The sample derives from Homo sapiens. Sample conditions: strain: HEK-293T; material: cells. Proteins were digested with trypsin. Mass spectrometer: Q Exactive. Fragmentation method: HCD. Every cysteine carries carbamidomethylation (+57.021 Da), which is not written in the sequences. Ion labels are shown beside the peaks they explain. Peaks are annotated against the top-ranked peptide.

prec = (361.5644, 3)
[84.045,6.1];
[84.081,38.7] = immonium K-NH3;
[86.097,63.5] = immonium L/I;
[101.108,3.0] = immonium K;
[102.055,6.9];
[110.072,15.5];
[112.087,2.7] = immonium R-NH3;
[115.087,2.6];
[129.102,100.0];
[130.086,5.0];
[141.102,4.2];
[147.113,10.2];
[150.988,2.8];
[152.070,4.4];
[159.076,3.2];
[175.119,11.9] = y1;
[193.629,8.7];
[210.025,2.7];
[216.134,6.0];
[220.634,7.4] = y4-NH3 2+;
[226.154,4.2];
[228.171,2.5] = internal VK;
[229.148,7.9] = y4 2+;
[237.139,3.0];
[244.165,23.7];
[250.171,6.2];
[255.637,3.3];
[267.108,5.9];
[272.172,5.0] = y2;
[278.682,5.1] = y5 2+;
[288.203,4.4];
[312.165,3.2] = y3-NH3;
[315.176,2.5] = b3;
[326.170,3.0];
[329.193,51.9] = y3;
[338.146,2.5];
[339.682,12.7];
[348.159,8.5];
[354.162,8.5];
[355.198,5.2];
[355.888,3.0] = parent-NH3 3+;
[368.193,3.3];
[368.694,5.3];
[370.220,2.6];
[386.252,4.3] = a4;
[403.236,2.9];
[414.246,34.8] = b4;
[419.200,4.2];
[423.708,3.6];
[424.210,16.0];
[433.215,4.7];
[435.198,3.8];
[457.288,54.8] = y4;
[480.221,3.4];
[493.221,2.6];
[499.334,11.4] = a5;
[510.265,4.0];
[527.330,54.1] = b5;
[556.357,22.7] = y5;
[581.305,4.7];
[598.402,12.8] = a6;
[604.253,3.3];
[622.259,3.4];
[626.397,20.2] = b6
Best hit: GRTVIVKGPR
Estimated probability: 98%
Precursor mass error: -0.6 ppm
Cleavages seen: 7 of 9
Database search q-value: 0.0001